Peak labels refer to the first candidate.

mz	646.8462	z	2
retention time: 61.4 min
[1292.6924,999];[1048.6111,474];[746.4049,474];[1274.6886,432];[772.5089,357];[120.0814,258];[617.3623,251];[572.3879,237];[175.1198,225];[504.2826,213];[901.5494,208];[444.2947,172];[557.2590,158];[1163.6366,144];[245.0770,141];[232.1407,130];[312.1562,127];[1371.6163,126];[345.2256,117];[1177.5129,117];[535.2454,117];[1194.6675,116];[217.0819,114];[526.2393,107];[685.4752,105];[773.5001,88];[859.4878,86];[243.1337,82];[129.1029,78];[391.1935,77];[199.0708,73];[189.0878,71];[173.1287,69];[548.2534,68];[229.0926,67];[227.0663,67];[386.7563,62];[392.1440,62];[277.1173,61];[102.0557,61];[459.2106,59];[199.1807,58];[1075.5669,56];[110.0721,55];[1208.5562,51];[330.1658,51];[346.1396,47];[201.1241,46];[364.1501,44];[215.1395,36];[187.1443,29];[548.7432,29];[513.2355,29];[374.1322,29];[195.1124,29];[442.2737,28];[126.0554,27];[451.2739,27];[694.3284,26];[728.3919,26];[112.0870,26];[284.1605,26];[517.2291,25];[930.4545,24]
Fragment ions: 175.1198 is y1, 232.1407 is y2, 345.2256 is y3, 444.2947 is y4, 572.3879 is y5, 685.4752 is y6, 772.5089 is y7, 386.7563 is y7++, 901.5494 is y8, 451.2739 is y8++, 1048.6111 is y9, 1163.6366 is y10, 245.0770 is b2, 392.1440 is b3, 442.2737 is y8-H2O++, 227.0663 is b2-H2O, 374.1322 is b3-H2O, 930.4545 is b8-H2O, 102.0557 is a1, 217.0819 is a2, 364.1501 is a3, 1292.6924 is prec, 312.1562 is int. ESL-H2O, 330.1658 is int. ESL, 112.0870 is R-NH3 immonium, 120.0814 is F immonium
Best match: EDFESLKVIGR (99%)
PTMs: none
Molecular formula: C57H93N15O19
Calculated mass: 1291.6772 Da
Precursor error: +0.5 ppm
Intensity explained: 54%
Bonds covered: 10 of 10
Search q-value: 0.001
Species: Homo sapiens
Precursor neutral mass: 1291.678 Da

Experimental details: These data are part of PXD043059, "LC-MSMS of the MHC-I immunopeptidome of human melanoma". The analysed material came from Homo sapiens. Experimental condition: extract: MHC class I immunoprecipitated peptides. No protease was used to prepare these peptides. Acquisition instrument: orbitrap.